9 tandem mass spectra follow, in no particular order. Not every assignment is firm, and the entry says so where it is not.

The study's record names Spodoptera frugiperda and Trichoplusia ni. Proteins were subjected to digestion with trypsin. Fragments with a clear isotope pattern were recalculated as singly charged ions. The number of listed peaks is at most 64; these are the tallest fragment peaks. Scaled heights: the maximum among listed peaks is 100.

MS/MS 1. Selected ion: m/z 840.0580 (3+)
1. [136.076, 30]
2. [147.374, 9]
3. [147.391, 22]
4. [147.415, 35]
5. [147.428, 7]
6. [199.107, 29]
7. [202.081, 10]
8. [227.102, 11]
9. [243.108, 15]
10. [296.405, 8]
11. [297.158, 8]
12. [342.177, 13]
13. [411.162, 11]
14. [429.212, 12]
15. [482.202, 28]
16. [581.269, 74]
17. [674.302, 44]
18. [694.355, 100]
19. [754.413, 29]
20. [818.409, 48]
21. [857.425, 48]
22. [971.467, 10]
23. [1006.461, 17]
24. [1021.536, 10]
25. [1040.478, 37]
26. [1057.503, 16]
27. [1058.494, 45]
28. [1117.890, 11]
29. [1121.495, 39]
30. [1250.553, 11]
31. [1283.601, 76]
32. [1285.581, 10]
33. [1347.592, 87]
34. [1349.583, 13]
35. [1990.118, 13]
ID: GSHEAVLYNSIPEN(deam)GMPQAEVM(ox)K
Confidence: 95%
Error: +0.2 ppm; Taxon: Trichoplusia ni
Peak labels: 136.08: Y immonium, 199.11: PE-CO internal, 202.08: NS internal, 227.10: PE internal, 297.16: PQA internal, 411.16: b4, 429.21: b8++, 482.20: b5, 581.27: b6, 674.30: y12++, 694.36: b7, 754.41: y7-CH4SO, 818.41: y7, 857.43: b8, 971.47: b9, 1006.46: y9, 1040.48: b10-H2O, 1057.50: y10-CH4SO, 1058.49: b10, 1121.50: y10, 1250.55: y11, 1283.60: y12-CH4SO, 1347.59: y12

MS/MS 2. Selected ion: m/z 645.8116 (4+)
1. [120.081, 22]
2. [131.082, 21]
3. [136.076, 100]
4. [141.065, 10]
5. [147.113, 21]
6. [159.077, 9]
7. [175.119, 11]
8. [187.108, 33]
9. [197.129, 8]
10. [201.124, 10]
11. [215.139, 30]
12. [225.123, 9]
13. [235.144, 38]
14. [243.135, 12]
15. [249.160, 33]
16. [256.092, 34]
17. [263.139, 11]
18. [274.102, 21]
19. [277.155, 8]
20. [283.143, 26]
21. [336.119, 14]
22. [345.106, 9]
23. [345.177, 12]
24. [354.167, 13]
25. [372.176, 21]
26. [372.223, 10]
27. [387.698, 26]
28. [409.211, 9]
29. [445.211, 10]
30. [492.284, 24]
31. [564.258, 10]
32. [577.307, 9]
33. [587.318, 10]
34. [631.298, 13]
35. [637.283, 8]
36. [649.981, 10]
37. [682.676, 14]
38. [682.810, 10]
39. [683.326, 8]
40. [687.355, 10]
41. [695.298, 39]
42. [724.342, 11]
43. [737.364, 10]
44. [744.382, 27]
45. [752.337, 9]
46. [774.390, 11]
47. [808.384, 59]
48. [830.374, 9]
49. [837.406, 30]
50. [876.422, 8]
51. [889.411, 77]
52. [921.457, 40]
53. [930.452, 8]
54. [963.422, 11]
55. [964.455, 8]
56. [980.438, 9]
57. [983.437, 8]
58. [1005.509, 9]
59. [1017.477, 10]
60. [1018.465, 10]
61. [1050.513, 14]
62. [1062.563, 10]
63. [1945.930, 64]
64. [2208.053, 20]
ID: GTDVYVSNLKEEEVQN(deam)SHDFIR
Confidence: 90%
Error: +1.3 ppm; Taxon: Trichoplusia ni
Peak labels: 120.08: F immonium, 131.08: a2, 136.08: Y immonium, 141.07: b2-H2O, 159.08: b2, 175.12: y1, 187.11: VS internal, 235.14: VY-CO internal, 256.09: b3-H2O, 263.14: VY internal, 274.10: b3, 387.70: y6++, 445.21: y7++, 687.36: y5, 724.34: b13-NH3++, 752.34: y12++, 774.39: y6, 837.41: b15-H2O++, 889.41: y7, 964.46: y16-H2O++, 1017.48: y8, 1945.93: y16, 2208.05: y18

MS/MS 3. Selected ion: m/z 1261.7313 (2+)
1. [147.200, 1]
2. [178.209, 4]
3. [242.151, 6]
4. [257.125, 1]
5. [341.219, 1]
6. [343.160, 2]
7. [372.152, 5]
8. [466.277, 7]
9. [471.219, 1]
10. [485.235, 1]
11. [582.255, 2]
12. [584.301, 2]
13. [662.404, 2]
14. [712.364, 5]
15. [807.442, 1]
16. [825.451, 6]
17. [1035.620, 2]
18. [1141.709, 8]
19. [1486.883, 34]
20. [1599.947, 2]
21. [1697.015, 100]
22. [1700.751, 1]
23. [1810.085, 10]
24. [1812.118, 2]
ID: LQVDQQLPLPTFPVVLAPVPPPR via the M+1 peak
Confidence: 90%
Peak labels: 242.15: b2, 257.13: QQ internal, 341.22: b3, 343.16: QVD internal, 372.15: DQQ internal, 466.28: y4, 471.22: QVDQ internal, 485.24: DQQL internal, 584.30: b5, 662.40: y6, 712.36: b6, 807.44: b7-H2O, 825.45: b7, 1141.71: y11, 1486.88: y14, 1599.95: y15, 1697.02: y16, 1810.09: y17

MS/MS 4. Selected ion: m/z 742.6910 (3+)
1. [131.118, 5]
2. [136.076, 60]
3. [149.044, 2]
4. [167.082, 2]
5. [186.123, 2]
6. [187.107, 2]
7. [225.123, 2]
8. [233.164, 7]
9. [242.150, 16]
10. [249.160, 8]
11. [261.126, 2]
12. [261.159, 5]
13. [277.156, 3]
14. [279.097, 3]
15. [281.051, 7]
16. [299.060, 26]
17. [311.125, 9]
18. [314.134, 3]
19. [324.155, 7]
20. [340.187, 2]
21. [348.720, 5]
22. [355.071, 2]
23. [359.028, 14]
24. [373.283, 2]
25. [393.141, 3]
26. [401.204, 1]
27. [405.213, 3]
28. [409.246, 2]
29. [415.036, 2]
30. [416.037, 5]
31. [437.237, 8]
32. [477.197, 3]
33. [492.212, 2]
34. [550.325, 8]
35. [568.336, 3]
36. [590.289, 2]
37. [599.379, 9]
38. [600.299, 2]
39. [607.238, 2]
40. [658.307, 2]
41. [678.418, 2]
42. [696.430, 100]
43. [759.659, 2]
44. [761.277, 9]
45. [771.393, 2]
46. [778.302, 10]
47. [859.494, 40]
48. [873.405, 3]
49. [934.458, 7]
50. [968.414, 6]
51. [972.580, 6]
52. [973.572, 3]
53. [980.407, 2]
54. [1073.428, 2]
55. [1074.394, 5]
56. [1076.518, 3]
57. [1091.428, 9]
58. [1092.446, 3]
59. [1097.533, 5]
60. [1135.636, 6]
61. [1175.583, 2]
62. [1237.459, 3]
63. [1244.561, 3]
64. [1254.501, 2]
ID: YN(deam)NVDGNPSEYLYPPEILK
Confidence: 95%
Error: -0.7 ppm; Taxon: Trichoplusia ni
Peak labels: 136.08: Y immonium, 249.16: YL-CO internal, 261.13: YP internal, 277.16: YL internal, 279.10: b2, 314.13: PSE internal, 324.16: PPE internal, 340.19: PEI internal, 348.72: y6++, 373.28: y3, 393.14: b3, 437.24: PPEI internal, 477.20: PSEY internal, 492.21: b4, 550.33: PPEIL internal, 599.38: y5, 607.24: b5, 678.42: y6-H2O, 696.43: y6, 761.28: b7-NH3, 778.30: b7, 859.49: y7, 972.58: y8, 1073.43: b10-H2O, 1074.39: b10-NH3, 1091.43: b10, 1135.64: y9, 1237.46: b11-NH3, 1254.50: b11

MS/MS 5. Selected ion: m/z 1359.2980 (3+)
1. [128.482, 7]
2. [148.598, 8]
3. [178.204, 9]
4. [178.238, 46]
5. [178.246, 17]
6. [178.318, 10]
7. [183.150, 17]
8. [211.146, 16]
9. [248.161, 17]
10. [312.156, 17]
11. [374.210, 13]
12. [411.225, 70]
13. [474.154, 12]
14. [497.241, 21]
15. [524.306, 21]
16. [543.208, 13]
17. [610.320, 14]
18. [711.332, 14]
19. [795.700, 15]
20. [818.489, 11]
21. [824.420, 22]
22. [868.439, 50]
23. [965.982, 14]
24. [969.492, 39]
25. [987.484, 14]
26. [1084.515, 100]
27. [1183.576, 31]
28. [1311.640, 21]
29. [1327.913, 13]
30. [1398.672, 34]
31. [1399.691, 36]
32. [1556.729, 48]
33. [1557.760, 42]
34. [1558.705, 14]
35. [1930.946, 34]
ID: VDPVN(deam)GQIYTATGEVDEDNQPLYSASQVDTGTGEIYTK
Confidence: 85%
Close rivals: none of these (prob. 15%)
Error: +0.4 ppm; Taxon: Trichoplusia ni
Peak labels: 183.15: PL-CO internal, 211.15: PL internal, 248.16: y2, 312.16: b3, 374.21: PLY internal, 411.23: b4, 524.31: y4, 610.32: PVN(deam)GQI internal, 711.33: b7, 824.42: b8, 868.44: y8, 969.49: y9, 987.48: b9, 1084.52: y10, 1183.58: y11, 1311.64: y12, 1398.67: y13, 1556.73: y15

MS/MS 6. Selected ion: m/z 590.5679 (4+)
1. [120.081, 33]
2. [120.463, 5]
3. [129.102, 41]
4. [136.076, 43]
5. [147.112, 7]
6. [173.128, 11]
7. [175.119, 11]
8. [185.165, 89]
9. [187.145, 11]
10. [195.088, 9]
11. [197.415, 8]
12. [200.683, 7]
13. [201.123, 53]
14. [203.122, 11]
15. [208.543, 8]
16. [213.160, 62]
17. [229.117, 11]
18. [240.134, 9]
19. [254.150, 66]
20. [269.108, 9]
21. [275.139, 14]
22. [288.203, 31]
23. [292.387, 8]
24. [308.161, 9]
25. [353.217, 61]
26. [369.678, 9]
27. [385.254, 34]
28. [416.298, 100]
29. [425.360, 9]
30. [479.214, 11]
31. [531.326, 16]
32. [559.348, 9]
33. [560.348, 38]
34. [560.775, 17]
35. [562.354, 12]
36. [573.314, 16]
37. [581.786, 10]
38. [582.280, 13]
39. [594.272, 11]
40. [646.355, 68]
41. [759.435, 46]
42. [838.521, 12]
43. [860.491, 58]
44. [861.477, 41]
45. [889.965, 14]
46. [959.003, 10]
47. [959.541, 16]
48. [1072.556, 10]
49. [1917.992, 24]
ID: VLVMHGGLFSKDDVTLDDIRK via the M+1 peak
Confidence: 90%
Peak labels: 120.08: F immonium, 129.10: y1-H2O, 147.11: y1, 173.13: VT-CO internal, 185.17: a2, 195.09: HG internal, 201.12: VT internal, 213.16: b2, 229.12: LD internal, 269.11: MH internal, 416.30: y3, 531.33: y4, 646.36: y5, 759.44: y6, 860.49: y7, 889.97: y16++, 959.54: y8

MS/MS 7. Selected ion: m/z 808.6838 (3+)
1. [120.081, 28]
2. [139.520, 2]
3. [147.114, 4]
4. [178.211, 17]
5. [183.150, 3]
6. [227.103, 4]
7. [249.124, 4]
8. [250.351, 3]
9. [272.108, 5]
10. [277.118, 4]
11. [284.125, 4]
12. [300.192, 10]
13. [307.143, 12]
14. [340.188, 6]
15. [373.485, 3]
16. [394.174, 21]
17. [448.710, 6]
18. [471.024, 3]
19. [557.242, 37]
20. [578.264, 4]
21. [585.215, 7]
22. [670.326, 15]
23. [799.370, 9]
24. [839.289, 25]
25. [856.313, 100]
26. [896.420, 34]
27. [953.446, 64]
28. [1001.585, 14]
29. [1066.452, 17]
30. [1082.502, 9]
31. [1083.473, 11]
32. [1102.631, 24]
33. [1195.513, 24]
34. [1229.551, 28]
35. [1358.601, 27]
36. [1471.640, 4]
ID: C(pyrocam)KPDEENPLEFEGPEIYSC(cam)K
Confidence: 75%
Close rivals: none of these (prob. 25%)
Peak labels: 120.08: F immonium, 147.11: y1, 227.10: PE internal, 249.12: EF-CO internal, 272.11: b2, 277.12: EF internal, 284.13: EGP internal, 307.14: y2, 340.19: PLE internal, 394.17: y3, 448.71: y7++, 557.24: y4, 585.22: PDEEN internal, 670.33: y5, 799.37: y6, 839.29: b7-NH3, 856.31: b7, 896.42: y7, 953.45: y8, 1066.45: b9, 1082.50: y9, 1195.51: b10, 1229.55: y10, 1358.60: y11

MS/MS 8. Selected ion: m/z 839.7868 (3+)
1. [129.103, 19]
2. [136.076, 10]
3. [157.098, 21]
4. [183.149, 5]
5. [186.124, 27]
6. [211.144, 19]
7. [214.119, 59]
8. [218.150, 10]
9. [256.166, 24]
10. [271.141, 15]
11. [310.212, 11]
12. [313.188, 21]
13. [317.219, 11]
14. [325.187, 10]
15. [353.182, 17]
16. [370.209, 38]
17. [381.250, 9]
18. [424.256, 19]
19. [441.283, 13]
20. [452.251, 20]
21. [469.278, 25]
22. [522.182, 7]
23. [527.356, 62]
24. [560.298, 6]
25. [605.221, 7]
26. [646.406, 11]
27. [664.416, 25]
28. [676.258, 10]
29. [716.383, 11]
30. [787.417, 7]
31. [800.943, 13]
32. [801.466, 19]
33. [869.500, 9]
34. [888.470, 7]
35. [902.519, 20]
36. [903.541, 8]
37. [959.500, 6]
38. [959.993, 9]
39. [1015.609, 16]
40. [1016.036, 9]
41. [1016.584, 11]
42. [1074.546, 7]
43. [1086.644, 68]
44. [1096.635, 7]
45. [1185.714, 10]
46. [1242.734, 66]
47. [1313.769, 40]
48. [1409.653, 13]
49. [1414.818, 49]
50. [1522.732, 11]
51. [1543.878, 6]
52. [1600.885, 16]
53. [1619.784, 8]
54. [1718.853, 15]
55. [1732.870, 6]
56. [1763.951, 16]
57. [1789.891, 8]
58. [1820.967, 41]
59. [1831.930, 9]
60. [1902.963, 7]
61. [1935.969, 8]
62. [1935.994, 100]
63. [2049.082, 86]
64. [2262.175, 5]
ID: GVVNVIN(deam)GYGETAGVALTHHPLVAK
Confidence: 90%
Error: -0.1 ppm; Taxon: Trichoplusia ni
Peak labels: 129.10: a2, 136.08: Y immonium, 157.10: b2, 183.15: PL-CO internal, 186.12: VN-CO internal, 211.14: PL internal, 214.12: VN internal, 218.15: y2, 256.17: b3, 310.21: PLV internal, 313.19: VVN internal, 317.22: y3, 353.18: b4-NH3, 370.21: b4, 381.25: PLVA internal, 441.28: a5, 452.25: b5-NH3, 469.28: b5, 527.36: y5, 664.42: y6, 800.94: y16++, 902.52: y8, 959.50: y19-H2O++, 959.99: y19-NH3++, 1015.61: y9, 1016.04: y20-H2O++, 1086.64: y10, 1185.71: y11, 1242.73: y12, 1313.77: y13, 1414.82: y14, 1600.89: y16, 1763.95: y17, 1820.97: y18, 1935.99: y19, 2049.08: y20, 2262.18: y22

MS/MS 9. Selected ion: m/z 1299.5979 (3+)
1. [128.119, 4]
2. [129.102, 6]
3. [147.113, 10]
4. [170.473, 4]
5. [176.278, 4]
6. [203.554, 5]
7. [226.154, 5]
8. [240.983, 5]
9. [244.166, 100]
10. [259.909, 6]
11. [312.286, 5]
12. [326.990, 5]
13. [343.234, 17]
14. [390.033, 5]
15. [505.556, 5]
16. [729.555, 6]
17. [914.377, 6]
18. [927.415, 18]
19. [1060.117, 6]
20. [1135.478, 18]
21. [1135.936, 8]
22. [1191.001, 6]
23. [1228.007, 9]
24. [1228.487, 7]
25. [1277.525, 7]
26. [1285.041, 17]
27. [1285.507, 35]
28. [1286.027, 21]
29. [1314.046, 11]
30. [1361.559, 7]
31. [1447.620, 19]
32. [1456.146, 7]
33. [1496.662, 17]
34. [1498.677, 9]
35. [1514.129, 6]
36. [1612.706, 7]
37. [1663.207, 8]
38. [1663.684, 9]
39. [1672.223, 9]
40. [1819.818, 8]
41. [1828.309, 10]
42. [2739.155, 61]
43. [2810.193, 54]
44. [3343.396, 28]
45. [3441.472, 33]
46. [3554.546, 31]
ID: DMQQGGGPRPPPYDDN(deam)YAGHDQGNGLATNSTEVLVPK
Confidence: 65%
Close rivals: DMQQGGGPRPPPYDDNYAGHDQGN(deam)GLATNSTEVLVPK (prob. 15%); none of these (prob. 20%)
These differ only in where the modification sits.
Peak labels, assuming the first: 129.10: y1-H2O, 147.11: y1, 226.15: y2-H2O, 244.17: y2, 343.23: y3, 927.42: b9, 1135.48: b21++, 1191.00: b22-NH3++, 1228.01: b23++, 1285.04: b24++, 1361.56: b26-NH3++, 1447.62: b28-NH3++, 1456.15: b28++, 1496.66: b14, 1663.21: b32-NH3++, 2739.16: b26, 2810.19: b27, 3441.47: b33, 3554.55: b34